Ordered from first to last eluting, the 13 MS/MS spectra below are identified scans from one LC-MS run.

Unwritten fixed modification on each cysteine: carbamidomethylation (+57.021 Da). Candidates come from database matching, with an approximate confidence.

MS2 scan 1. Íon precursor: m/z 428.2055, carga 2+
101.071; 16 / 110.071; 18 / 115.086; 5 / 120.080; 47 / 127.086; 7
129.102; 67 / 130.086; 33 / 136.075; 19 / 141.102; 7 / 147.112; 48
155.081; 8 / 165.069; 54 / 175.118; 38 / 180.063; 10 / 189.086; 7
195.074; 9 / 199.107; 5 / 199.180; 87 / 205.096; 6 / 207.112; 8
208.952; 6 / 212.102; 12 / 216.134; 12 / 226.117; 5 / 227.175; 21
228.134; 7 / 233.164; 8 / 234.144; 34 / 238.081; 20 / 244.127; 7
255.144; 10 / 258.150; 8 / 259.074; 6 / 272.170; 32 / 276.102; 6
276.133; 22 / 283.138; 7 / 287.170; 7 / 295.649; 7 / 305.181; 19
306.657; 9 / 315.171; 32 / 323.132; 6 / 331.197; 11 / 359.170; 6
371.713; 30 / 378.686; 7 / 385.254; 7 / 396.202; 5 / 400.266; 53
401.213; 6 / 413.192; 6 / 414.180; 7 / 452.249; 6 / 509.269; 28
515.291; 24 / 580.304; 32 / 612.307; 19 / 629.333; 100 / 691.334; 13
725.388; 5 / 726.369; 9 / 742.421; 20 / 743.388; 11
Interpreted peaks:
mz,ion
147.112,y1
234.144,y2
305.181,y3
452.249,y4
509.269,y5
580.304,y6
276.102,b2
129.102,y1-H2O
130.086,y1-NH3
216.134,y2-H2O
287.170,y3-H2O
691.334,y7-NH3
212.102,b2-CH4SO
259.074,b2-NH3
283.138,b3-CH4SO
396.202,precursor-CH4SO++
276.133,AGF internal
101.071,Q immonium
120.080,F immonium
Peptide call: M[Oxidation]QAGFASK - 99%
Matched intensity: 35%

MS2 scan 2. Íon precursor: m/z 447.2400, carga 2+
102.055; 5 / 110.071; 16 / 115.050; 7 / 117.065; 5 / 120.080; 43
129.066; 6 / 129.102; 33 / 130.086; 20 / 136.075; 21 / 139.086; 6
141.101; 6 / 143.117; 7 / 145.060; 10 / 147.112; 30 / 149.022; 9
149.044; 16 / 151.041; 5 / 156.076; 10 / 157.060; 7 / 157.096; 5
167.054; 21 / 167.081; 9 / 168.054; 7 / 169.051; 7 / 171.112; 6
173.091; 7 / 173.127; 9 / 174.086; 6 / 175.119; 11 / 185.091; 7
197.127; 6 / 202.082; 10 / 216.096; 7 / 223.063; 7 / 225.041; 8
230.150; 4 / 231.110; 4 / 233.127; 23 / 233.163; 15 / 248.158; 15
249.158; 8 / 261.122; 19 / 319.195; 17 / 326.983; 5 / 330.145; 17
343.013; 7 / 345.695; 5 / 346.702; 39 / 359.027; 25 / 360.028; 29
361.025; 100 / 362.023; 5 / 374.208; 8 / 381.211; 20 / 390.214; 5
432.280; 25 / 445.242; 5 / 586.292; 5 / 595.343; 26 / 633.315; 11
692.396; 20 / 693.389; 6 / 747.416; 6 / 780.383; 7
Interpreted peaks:
mz,ion
147.112,y1
248.158,y2
319.195,y3
432.280,y4
595.343,y5
692.396,y6
346.702,y6++
390.214,y7++
115.050,b2
202.082,b3
129.102,y1-H2O
130.086,y1-NH3
230.150,y2-H2O
381.211,y7-H2O++
174.086,a3
374.208,PYL internal
445.242,PYLA internal
136.075,Y immonium
Peptide call: GGSPYLATK - 99%
Matched intensity: 35%

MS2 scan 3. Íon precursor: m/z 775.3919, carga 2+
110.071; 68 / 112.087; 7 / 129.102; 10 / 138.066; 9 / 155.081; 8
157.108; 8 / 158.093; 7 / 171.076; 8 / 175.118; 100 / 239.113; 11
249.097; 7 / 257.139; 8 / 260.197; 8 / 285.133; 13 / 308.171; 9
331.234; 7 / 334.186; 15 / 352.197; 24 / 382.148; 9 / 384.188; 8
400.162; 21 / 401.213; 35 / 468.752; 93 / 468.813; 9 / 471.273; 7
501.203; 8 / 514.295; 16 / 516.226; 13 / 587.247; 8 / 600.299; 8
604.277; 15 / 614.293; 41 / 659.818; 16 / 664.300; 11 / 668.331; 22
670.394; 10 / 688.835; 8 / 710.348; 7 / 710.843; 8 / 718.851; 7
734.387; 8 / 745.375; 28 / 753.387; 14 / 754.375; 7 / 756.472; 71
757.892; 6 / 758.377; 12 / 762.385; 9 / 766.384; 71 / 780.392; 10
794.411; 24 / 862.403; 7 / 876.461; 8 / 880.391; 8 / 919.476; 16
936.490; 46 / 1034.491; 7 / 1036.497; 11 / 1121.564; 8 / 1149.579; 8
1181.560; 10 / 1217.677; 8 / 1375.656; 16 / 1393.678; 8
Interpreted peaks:
mz,ion
175.118,y1
401.213,y3
514.295,y4
670.394,y5
936.490,y7
468.752,y7++
668.331,y10++
718.851,y11++
352.197,b3
614.293,b5
880.391,b7
1036.497,b8
1149.579,b9
1375.656,b11
157.108,y1-H2O
158.093,y1-NH3
384.188,y3-NH3
919.476,y7-NH3
1034.491,y8-NH3
1181.560,y9-NH3
659.818,y10-NH3++
710.348,y11-NH3++
334.186,b3-H2O
766.384,precursor-H2O++
239.113,TH internal
257.139,HF-CO internal
285.133,HF internal
400.162,HFD internal
501.203,THFD internal
110.071,H immonium
112.087,R-NH3 immonium
Peptide call: ITHFDHERIPER - 99%
Matched intensity: 66%

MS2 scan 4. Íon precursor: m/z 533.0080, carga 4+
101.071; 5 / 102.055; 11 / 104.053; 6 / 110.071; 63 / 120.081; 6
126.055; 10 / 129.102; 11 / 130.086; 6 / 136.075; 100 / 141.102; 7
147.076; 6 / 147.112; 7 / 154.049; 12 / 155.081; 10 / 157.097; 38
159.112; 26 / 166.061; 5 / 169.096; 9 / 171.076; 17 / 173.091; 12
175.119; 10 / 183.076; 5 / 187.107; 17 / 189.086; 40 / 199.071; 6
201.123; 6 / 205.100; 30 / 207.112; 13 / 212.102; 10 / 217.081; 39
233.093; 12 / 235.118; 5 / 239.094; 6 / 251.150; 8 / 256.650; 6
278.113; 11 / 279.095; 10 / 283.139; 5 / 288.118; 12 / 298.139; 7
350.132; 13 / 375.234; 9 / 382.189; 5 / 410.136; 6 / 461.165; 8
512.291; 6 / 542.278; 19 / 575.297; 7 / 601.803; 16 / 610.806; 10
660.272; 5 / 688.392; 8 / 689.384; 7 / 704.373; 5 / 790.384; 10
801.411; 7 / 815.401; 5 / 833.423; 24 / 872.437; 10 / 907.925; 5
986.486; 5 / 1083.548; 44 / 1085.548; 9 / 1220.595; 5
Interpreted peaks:
mz,ion
175.119,y1
375.234,y3
512.291,y4
256.650,y4++
801.411,y7
986.486,y9
1083.548,y10
542.278,y10++
1220.595,y11
610.806,y11++
790.384,y14++
187.107,b2
601.803,y11-H2O++
169.096,b2-H2O
298.139,b3-H2O
159.112,a2
171.076,ST-H2O internal
189.086,ST internal
199.071,SE-H2O internal
201.123,TV internal
212.102,PN internal
217.081,SE internal
235.118,HP internal
251.150,IH internal
279.095,YD internal
283.139,PNA internal
288.118,SEA internal
350.132,AYD internal
382.189,MIH internal
410.136,YDM internal
102.055,E immonium
104.053,M immonium
110.071,H immonium
136.075,Y immonium
Peptide call: VSEAYDMIHPNASTTHTVR - 99%
Matched intensity: 65%

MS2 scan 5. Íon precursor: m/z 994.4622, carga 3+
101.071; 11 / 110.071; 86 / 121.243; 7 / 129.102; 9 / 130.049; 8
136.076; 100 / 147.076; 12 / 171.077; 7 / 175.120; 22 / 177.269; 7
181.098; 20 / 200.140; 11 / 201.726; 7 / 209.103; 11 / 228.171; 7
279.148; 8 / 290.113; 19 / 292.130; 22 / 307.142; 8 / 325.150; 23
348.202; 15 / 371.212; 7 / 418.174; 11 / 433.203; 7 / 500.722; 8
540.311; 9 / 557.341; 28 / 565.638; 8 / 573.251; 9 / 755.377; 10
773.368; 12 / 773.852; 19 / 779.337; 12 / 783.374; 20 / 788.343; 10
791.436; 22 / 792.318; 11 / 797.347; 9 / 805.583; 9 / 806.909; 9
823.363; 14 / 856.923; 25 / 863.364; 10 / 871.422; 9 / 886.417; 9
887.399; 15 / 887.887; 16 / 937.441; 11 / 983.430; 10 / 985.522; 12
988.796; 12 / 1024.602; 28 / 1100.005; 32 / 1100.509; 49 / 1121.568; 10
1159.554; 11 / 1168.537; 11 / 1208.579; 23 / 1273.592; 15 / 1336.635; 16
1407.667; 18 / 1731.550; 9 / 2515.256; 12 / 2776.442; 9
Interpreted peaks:
mz,ion
175.120,y1
557.341,y5
791.436,y7
1121.568,y10
1208.579,y11
1336.635,y12
1407.667,y13
1100.005,y20++
1168.537,y21++
1273.592,y23++
783.374,b7
823.363,b15++
887.399,b16++
540.311,y5-NH3
1159.554,y21-H2O++
290.113,b3-H2O
418.174,b4-H2O
779.337,b14-NH3++
755.377,a7
988.796,precursor-NH3+++
209.103,HA internal
348.202,PIH internal
433.203,SFPT internal
101.071,Q immonium
110.071,H immonium
136.076,Y immonium
1100.509,y20++ isotope
Peptide call: GSYQPIHPNDDVNHAQSTNDSFPTAIR - 90%
Matched intensity: 59%

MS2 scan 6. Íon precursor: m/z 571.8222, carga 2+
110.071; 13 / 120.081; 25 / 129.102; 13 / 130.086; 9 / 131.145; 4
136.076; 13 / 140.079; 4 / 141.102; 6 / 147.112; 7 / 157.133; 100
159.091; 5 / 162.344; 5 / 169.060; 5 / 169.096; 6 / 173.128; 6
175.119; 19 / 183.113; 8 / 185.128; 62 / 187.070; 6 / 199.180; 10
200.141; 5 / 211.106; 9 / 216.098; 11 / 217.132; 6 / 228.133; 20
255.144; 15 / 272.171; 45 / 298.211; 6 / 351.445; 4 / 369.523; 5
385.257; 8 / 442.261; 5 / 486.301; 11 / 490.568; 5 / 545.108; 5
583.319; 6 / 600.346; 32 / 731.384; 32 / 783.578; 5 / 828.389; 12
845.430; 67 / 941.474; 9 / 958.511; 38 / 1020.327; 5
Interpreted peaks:
mz,ion
175.119,y1
272.171,y2
385.257,y3
486.301,y4
600.346,y5
731.384,y6
845.430,y7
958.511,y8
185.128,b2
298.211,b3
255.144,y2-NH3
583.319,y5-NH3
157.133,a2
200.141,LN-CO internal
216.098,NT internal
228.133,LN internal
Peptide call: ALLNMNTLPR - 99%
Matched intensity: 69%

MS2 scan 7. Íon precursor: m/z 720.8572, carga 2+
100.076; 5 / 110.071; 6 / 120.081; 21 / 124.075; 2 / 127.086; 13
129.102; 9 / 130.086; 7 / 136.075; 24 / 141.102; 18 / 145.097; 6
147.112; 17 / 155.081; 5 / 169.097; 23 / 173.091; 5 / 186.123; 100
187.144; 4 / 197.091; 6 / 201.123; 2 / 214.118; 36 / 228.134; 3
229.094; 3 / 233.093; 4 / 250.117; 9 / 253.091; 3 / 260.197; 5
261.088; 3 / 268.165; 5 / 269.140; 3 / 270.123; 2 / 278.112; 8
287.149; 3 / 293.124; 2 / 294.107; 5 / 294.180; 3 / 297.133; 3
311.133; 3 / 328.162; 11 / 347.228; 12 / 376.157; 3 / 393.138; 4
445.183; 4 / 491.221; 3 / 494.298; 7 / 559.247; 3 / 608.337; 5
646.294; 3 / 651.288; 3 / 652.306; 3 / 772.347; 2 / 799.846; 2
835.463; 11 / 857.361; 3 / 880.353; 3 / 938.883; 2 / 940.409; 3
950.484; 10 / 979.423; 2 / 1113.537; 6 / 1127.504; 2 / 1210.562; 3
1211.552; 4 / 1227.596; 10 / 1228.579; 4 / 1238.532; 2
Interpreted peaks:
mz,ion
147.112,y1
260.197,y2
347.228,y3
494.298,y4
608.337,y5
835.463,y7
950.484,y8
1113.537,y9
1227.596,y10
214.118,b2
328.162,b3
491.221,b4
129.102,y1-H2O
130.086,y1-NH3
1210.562,y10-NH3
197.091,b2-NH3
311.133,b3-NH3
186.123,a2
201.123,SI internal
228.134,LN internal
229.094,NN internal
250.117,NY-CO internal
278.112,NY internal
376.157,NNF internal
393.138,NYD internal
120.081,F immonium
136.075,Y immonium
Peptide call: NVNYDLNNFSIK - 99%
Matched intensity: 67%

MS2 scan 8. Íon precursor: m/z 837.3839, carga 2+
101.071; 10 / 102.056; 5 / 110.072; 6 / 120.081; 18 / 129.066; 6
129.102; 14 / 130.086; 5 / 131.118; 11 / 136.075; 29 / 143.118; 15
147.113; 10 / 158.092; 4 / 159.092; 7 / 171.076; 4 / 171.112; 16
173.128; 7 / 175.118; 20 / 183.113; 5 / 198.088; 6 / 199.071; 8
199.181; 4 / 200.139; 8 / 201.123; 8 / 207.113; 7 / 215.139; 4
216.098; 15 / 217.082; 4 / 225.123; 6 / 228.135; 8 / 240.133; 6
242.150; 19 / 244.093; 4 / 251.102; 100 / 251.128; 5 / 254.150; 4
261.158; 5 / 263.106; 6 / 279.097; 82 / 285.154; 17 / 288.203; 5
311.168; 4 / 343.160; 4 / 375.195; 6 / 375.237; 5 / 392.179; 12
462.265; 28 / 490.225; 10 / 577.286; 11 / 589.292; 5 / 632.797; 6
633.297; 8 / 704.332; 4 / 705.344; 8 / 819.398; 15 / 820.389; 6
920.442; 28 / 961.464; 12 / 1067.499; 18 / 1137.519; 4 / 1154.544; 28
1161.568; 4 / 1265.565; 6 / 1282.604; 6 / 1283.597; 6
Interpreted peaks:
mz,ion
175.118,y1
288.203,y2
375.237,y3
462.265,y4
577.286,y5
705.344,y6
819.398,y7
920.442,y8
1067.499,y9
1154.544,y10
1282.604,y11
279.097,b2
392.179,b3
158.092,y1-NH3
1137.519,y10-NH3
1265.565,y11-NH3
632.797,y11-H2O++
633.297,y11-NH3++
251.102,a2
173.128,SL-CO internal
183.113,SL-H2O internal
198.088,QS-H2O internal
201.123,SL internal
216.098,QS internal
242.150,LQ internal
244.093,QD internal
101.071,Q immonium
120.081,F immonium
136.075,Y immonium
1283.597,y11 isotope
Peptide call: DYLQSFTNQDSSLR - 90%
Matched intensity: 68%

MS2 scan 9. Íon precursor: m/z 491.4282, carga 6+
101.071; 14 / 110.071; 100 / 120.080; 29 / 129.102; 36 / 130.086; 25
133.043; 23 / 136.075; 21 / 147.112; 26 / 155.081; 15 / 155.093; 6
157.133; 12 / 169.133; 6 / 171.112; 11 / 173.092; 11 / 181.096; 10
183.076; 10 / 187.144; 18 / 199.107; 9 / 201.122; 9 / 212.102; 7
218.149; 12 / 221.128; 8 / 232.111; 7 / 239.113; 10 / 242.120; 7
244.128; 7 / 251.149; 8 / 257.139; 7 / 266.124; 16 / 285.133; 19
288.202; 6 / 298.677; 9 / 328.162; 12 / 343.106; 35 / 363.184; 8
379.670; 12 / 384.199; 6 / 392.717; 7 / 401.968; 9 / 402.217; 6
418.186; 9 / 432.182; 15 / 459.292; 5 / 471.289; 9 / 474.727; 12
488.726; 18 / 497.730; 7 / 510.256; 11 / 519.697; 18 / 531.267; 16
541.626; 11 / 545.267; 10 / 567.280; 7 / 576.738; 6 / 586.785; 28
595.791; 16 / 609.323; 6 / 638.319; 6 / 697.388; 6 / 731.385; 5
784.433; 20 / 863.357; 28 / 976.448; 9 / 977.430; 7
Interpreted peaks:
mz,ion
147.112,y1
218.149,y2
459.292,y4
298.677,y5++
697.388,y6
784.433,y7
392.717,y7++
541.626,y15+++
497.730,b8++
129.102,y1-H2O
130.086,y1-NH3
201.122,y2-NH3
384.199,y7-NH3++
183.076,b2-H2O
343.106,b3-H2O
863.357,b7-H2O
432.182,b7-H2O++
976.448,b8-H2O
488.726,b8-H2O++
545.267,b9-H2O++
595.791,b10-H2O++
173.092,a2
171.112,PT-CO internal
181.096,PT-H2O internal
199.107,PT internal
239.113,HT internal
244.128,TAA internal
251.149,HL internal
257.139,FH-CO internal
266.124,HQ internal
285.133,FH internal
101.071,Q immonium
110.071,H immonium
120.080,F immonium
133.043,C(cam) immonium
Peptide call: EACVFHHLITLPTFHTAALSTHQLAK - 90%
Matched intensity: 67%

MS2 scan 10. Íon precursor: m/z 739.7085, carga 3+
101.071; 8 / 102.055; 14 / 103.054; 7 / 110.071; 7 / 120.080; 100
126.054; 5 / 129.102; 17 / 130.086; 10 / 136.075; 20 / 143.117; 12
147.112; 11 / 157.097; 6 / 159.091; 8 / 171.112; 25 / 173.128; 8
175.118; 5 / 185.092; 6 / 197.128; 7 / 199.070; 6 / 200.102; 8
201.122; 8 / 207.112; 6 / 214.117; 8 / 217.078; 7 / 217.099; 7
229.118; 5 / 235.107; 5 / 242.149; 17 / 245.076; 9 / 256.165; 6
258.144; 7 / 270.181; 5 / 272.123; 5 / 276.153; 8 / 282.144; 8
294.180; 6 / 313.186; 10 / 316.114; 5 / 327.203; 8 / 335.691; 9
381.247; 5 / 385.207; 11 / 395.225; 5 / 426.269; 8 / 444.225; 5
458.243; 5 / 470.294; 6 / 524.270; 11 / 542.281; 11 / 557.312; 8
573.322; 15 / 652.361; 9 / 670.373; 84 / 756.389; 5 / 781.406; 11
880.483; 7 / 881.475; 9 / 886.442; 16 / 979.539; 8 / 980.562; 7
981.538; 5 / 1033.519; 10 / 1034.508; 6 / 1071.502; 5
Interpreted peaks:
mz,ion
147.112,y1
276.153,y2
573.322,y5
670.373,y6
335.691,y6++
886.442,y8
1033.519,y9
171.112,b2
242.149,b3
313.186,b4
426.269,b5
557.312,b6
1071.502,b11
129.102,y1-H2O
130.086,y1-NH3
258.144,y2-H2O
652.361,y6-H2O
781.406,y7-H2O
143.117,a2
157.097,PS-CO internal
173.128,SI-CO internal
185.092,PS internal
200.102,AQ internal
201.122,SI internal
207.112,FS-CO internal
214.117,AAA internal
235.107,FS internal
245.076,DE internal
256.165,AAL internal
282.144,PPS internal
316.114,ADE internal
327.203,AAAL internal
395.225,PPSI internal
444.225,LMAQ internal
524.270,PPSIE internal
101.071,Q immonium
102.055,E immonium
120.080,F immonium
Peptide call: VAAALMAQADELFSEPPSIEK - 99%
Matched intensity: 74%

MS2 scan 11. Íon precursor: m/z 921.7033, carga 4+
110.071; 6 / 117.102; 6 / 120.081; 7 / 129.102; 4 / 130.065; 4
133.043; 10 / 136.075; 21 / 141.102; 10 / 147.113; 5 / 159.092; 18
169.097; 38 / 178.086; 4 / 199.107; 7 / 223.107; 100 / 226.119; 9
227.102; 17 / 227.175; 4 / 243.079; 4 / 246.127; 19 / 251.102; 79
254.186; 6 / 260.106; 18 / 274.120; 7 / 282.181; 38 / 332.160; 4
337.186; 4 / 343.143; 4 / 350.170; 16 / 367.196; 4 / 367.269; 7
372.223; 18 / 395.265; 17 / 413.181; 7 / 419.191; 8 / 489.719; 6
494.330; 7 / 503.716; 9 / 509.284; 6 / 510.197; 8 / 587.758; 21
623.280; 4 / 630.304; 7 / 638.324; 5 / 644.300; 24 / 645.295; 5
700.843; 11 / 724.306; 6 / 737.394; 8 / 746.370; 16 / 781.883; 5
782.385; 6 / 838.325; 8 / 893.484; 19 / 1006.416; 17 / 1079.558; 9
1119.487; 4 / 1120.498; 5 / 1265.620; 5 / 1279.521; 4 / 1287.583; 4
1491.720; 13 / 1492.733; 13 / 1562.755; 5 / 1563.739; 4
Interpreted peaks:
mz,ion
147.113,y1
372.223,y3
509.284,y4
638.324,y5
737.394,y6
893.484,y8
1079.558,y9
1265.620,y10
1491.720,y12
746.370,y12++
1562.755,y13
781.883,y13++
251.102,b2
350.170,b3
510.197,b4
623.280,b5
129.102,y1-H2O
332.160,b3-H2O
223.107,a2
141.102,PA-CO internal
169.097,PA internal
199.107,PE-CO internal
226.119,PQ internal
227.102,PE internal
227.175,IL internal
246.127,CL-CO internal
260.106,VC internal
274.120,CL internal
282.181,PAI internal
337.186,PAPA internal
395.265,PAIL internal
413.181,PEW internal
494.330,PAILV internal
110.071,H immonium
133.043,C(cam) immonium
136.075,Y immonium
159.092,W immonium
782.385,y13++ isotope
1492.733,y12 isotope
Peptide call: SYVCLPESASHDNPAPAILVAPEWWGVVEHPQK - 90%
Matched intensity: 76%

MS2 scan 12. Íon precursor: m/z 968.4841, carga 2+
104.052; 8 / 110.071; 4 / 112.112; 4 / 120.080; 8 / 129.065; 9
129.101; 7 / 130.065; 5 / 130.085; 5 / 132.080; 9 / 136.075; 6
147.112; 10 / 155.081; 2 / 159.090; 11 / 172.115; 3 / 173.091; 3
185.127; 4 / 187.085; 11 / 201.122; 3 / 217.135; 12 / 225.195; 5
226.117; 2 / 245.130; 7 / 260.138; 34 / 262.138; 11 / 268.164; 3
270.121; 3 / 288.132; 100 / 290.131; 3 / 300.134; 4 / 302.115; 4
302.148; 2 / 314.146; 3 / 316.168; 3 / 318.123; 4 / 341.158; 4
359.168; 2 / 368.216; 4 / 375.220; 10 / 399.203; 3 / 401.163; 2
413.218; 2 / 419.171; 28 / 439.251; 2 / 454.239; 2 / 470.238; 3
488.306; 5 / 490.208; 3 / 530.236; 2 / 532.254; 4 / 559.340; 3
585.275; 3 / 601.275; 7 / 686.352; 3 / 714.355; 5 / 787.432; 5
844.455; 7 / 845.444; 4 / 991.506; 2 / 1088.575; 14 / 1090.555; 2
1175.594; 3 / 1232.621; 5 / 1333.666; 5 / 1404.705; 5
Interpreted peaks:
mz,ion
147.112,y1
262.138,y2
375.220,y3
488.306,y4
559.340,y5
787.432,y7
844.455,y8
1088.575,y10
1175.594,y11
1232.621,y12
1333.666,y13
1404.705,y14
288.132,b2
419.171,b3
532.254,b4
129.101,y1-H2O
130.085,y1-NH3
270.121,b2-H2O
401.163,b3-H2O
585.275,b5-H2O
260.138,a2
155.081,GP internal
173.091,AT internal
185.127,IA internal
217.135,MI-CO internal
245.130,MI internal
290.131,WM-CO internal
300.134,PMA internal
302.148,PFG internal
316.168,MIA internal
318.123,WM internal
413.218,PMAI internal
530.236,PFGPM internal
601.275,PFGPMA internal
104.052,M immonium
120.080,F immonium
159.090,W immonium
Peptide call: TWMIATGSPFGPMAILDK - 99%
Matched intensity: 76%

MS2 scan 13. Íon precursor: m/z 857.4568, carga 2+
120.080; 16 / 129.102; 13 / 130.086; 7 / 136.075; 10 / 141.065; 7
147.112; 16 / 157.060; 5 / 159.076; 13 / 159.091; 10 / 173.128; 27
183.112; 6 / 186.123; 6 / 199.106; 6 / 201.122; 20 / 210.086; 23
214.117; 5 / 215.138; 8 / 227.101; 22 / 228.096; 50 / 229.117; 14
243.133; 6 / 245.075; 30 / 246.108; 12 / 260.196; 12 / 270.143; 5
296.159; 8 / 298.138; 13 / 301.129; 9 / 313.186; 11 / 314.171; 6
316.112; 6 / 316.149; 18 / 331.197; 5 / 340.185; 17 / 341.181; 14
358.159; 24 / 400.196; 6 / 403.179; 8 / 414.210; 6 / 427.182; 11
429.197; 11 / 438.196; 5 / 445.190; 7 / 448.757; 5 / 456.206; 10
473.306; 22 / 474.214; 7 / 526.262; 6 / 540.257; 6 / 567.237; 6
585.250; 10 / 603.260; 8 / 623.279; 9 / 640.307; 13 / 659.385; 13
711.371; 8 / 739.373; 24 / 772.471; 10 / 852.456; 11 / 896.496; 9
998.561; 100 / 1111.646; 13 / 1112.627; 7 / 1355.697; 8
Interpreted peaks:
mz,ion
147.112,y1
260.196,y2
473.306,y4
659.385,y5
772.471,y6
998.561,y8
1111.646,y9
159.076,b2
246.108,b3
474.214,b5
603.260,b6
129.102,y1-H2O
130.086,y1-NH3
141.065,b2-H2O
228.096,b3-H2O
341.181,b4-H2O
456.206,b5-H2O
585.250,b6-H2O
173.128,SL-CO internal
183.112,SL-H2O internal
186.123,NV-CO internal
199.106,PE-CO internal
201.122,SL internal
214.117,NV internal
215.138,EL-CO internal
227.101,PE internal
229.117,LD internal
243.133,EL internal
245.075,DE internal
298.138,SLD-H2O internal
301.129,WN internal
316.149,SLD internal
340.185,ELP internal
358.159,LDE internal
400.196,WNV internal
403.179,SSLD internal
414.210,LWN internal
445.190,SLDE internal
526.262,PELW internal
640.307,PELWN internal
739.373,PELWNV internal
159.091,W immonium
Peptide call: ASSLDELPELWNVLK - 99%
Matched intensity: 77%

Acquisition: The sample was digested using trypsin. Instrument used: Q Exactive. Fragmentation used: HCD.